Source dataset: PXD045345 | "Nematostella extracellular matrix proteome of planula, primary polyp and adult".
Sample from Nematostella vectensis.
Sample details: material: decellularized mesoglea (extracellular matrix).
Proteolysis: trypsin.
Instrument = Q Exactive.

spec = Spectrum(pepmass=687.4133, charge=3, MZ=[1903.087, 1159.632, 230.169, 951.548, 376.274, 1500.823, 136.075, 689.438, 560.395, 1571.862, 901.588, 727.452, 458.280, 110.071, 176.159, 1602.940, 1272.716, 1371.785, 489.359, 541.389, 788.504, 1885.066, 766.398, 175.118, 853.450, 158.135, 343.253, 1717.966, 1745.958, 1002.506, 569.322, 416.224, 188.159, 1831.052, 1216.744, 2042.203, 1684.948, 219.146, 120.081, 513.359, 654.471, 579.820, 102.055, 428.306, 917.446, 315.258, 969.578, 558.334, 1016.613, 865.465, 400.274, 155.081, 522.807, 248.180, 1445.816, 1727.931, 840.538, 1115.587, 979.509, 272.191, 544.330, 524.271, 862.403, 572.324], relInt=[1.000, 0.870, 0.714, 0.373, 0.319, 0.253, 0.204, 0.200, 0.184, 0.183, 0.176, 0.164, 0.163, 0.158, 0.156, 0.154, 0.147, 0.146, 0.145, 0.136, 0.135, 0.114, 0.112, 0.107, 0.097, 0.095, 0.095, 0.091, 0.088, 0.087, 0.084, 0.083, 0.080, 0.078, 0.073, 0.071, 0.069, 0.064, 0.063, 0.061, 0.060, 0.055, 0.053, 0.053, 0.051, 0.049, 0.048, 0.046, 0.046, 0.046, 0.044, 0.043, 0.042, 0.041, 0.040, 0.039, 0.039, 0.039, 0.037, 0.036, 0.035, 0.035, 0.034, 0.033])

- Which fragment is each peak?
  376.274 [y1]; 489.359 [y2]; 560.395 [y3]; 689.438 [y4]; 788.504 [y5]; 901.588 [y6]; 1016.613 [y7]; 1602.940 [y10]; 1717.966 [y11]; 343.253 [b1]; 458.280 [b2]; 572.324 [b3]; 522.807 [b5^2]; 1159.632 [b6]; 1272.716 [b7]; 1371.785 [b8]; 1500.823 [b9]; 1571.862 [b10]; 1684.948 [b11]; 272.191 [y3-NH3^2]; 315.258 [a1]; 544.330 [a3]; 102.055 [E immonium]; 230.169 [whole tag]

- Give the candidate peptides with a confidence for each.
  [+229.1629]-LDNDK[+229.1629]DIVEALK[+229.1629]
Estimated confidence: 0.99
Alternative assignments: n/a

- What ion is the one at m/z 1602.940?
  m/z 1602.940 represents y10, namely the last 10 residues (NDKDIVEALK), charge 1+.

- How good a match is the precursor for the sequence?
  Theoretical m/z = 687.4117, thus error = +2.3 ppm.

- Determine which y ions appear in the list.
  y1, y2, y3, y4, y5, y6, y7, y10 and y11.

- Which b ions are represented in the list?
  b1, b2, b3, b5, b6, b7, b8, b9, b10 and b11.